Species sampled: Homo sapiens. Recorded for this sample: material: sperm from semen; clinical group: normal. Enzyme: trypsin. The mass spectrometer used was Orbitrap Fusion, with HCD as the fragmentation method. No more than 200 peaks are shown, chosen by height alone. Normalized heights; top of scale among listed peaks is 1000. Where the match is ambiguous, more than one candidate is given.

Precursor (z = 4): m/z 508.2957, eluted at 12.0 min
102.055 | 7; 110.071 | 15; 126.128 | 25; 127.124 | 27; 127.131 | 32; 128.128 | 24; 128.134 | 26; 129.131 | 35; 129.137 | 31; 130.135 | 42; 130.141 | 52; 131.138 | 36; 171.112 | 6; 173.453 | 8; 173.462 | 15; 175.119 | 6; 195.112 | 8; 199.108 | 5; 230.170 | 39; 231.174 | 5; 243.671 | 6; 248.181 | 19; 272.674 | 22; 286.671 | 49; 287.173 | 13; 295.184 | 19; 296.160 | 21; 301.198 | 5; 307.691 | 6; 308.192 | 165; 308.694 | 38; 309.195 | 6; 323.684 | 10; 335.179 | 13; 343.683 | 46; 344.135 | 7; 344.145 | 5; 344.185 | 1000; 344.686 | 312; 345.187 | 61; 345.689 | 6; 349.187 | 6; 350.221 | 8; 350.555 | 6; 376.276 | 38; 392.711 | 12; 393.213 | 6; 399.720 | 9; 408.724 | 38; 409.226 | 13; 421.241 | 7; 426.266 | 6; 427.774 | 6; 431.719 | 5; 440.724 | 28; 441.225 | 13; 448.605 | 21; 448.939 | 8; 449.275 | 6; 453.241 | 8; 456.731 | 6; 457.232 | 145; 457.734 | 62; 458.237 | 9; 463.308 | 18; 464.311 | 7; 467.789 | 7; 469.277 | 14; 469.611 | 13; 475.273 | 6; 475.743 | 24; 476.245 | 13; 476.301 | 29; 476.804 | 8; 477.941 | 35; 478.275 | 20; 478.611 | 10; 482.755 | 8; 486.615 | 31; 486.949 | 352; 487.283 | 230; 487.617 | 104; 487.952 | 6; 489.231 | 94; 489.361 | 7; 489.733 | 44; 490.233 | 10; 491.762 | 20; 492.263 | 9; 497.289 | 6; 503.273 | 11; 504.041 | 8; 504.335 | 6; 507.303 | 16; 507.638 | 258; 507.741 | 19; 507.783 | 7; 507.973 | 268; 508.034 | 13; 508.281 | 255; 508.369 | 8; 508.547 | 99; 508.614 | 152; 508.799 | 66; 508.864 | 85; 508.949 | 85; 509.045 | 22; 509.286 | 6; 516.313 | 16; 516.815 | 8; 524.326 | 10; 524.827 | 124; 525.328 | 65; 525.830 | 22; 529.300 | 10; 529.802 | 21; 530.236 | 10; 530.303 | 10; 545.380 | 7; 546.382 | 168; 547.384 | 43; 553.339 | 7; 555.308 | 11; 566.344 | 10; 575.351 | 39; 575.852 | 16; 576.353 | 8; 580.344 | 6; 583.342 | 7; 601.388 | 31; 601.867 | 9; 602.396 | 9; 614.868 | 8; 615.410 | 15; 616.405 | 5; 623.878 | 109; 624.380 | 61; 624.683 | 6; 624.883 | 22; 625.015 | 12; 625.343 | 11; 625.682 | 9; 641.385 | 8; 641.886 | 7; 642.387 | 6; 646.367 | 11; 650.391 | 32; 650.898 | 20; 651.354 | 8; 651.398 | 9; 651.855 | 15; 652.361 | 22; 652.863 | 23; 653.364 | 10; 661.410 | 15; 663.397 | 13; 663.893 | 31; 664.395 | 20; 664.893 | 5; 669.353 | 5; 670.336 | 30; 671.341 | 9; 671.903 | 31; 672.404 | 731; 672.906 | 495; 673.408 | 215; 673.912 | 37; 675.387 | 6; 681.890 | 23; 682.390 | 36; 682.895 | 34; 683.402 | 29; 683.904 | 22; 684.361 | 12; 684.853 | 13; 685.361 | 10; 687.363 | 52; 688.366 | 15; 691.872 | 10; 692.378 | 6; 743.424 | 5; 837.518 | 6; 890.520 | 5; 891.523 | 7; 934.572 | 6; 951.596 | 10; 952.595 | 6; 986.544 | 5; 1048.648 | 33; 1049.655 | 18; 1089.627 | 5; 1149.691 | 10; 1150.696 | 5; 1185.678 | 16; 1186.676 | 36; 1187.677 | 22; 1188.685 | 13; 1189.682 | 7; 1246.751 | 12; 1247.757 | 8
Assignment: [+229.1629]-RGEDPPTPPPRPQK[+229.1629]
Match confidence: near certain, 99%
PTMs: a TMT 6/10/11-plex tag on the N-terminus and a TMT 6/10/11-plex tag on K14 | Formula: C84[13C]8H150N24[15N]2O25 | Theoretical neutral mass: 2029.1475 Da | Matched intensity: 60% | Protein match: RalBP1-associated Eps domain-containing protein 2 (REPS2, Q8NFH8) | Protein's organism: Homo sapiens | Residues the ladder does not order: R1-E3, P10-R11
Assigned peaks:
344.185: b4 2+
672.404: y10 2+
672.906: y10 2+ M+1
486.949: y11 3+
344.686: b4 2+ M+1
487.283: y11 3+ M+1
673.408: y10 2+ M+2
524.827: y7 2+
623.878: y9 2+
487.617: y11 3+ M+2
525.328: y7 2+ M+1
345.187: b4 2+ M+2
624.380: y9 2+ M+1
130.141: reporter ion
687.363: b4
286.671: b3 2+
130.135: reporter ion
230.170: tag ion
575.351: y8 2+
376.276: y1
673.912: y10 2+ M+3
131.138: reporter ion
129.131: reporter ion
1048.648: y7
127.131: reporter ion
129.137: reporter ion
663.893: y10-NH3 2+
601.388: y3
670.336: b4-NH3
476.301: y6 2+
127.124: reporter ion
128.134: reporter ion
126.128: reporter ion
128.128: reporter ion
624.883: y9 2+ M+2
525.830: y7 2+ M+2
296.160: int. PPT
448.605: y10 3+
491.762: b7 2+
664.395: y10-NH3 2+ M+1
1049.655: y7 M+1
516.313: y7-NH3 2+
575.852: y8 2+ M+1
688.366: b4 M+1
287.173: b3 2+ M+1
335.179: b4-H2O 2+
663.397: y10-H2O 2+
1246.751: y9
392.711: b5 2+
646.367: int. PTPPPR
555.308: b3-NH3
951.596: y6
566.344: y8-H2O 2+
1149.691: y8
671.341: b4-NH3 M+1
602.396: y3 M+1
492.263: b7 2+ M+1
448.939: y10 3+ M+1
350.221: y7 3+
576.353: y8 2+ M+2
614.868: y9-H2O 2+
482.755: b7-H2O 2+
516.815: y7-NH3 2+ M+1
504.041: parent-NH3 4+
476.804: y6 2+ M+1
195.112: int. PP
1247.757: y9 M+1
467.789: y6-NH3 2+
102.055: imm(E)
393.213: int. PPTP
449.275: y10 3+ M+2
934.572: y6-NH3
350.555: y7 3+ M+1
487.952: y11 3+ M+3
837.518: y5-NH3
952.595: y6 M+1
427.774: y5 2+
345.689: b4 2+ M+3
426.266: b2-NH3
171.112: int. PT-CO
504.335: y2
231.174: tag ion M+1
669.353: b4-H2O
1150.696: y8 M+1
199.108: int. PT
301.198: y3 2+
664.893: y10-NH3 2+ M+2